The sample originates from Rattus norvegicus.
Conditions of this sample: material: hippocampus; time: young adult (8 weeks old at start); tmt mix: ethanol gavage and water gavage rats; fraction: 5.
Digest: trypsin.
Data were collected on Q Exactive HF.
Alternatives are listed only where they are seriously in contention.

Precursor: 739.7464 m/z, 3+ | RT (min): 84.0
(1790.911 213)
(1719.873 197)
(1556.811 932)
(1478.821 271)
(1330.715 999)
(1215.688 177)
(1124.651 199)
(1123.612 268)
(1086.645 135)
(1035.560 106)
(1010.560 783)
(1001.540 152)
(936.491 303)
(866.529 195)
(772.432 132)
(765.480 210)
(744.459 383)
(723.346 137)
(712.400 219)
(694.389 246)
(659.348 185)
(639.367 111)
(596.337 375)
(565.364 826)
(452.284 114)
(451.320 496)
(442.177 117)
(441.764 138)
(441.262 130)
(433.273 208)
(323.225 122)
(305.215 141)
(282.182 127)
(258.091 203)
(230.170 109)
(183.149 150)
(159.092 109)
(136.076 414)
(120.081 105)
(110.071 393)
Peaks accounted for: 451.32 = y1 +K[TMTpro], 565.36 = y2 +N, 765.48 = y4 +TV, 866.53 = y5 +T, 1123.61 = y7 +PC[Carbamidomethyl], 712.40 = b8, 694.39 = b8-H2O, 282.18 = PIA internal, 305.22 = intact tag
Sequence: QATLGAGLPIATPC[Carbamidomethyl]TTVNK[TMTpro], probability 90%
Formula: C90[13C]7H166N24[15N]2O30S | Theoretical neutral mass: 2216.2159 Da | Intensity explained: 25% | Bond coverage: 6 of 18 | Protein: Acetyl-CoA acetyltransferase, mitochondrial (Acat1, P17764) | Position in protein: 103-121 | Measured neutral mass: 2216.217 Da | Residues whose order the peaks leave open: Q1-L8, P9-T12, P13-C14, T16-V17